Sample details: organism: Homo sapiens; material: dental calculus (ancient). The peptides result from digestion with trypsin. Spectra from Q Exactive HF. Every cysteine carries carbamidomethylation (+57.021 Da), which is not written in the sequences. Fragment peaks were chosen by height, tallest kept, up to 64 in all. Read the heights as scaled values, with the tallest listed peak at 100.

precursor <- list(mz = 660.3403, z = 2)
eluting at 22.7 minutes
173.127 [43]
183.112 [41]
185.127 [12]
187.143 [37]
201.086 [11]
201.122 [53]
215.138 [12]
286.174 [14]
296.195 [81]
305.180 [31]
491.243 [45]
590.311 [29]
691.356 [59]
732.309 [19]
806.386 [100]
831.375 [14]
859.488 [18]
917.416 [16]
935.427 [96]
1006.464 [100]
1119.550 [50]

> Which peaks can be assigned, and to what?
305.18	y3+ +SAK
491.24	y5+ +GE
590.31	y6+ +V
691.36	y7+ +T
806.39	y8+ +D
935.43	y9+ +E
1006.46	y10+ +A
1119.55	y11+ +L
201.12	b2+ +VT
917.42	y9-H2O+
183.11	b2-H2O+
296.20	b3-H2O+
173.13	a2+
185.13	internal LA
187.14	internal TL-CO
201.09	internal AE
215.14	internal TL
286.17	internal TLA

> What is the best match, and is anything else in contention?
VTLAEDTVGESAK 0.99

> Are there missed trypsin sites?
No.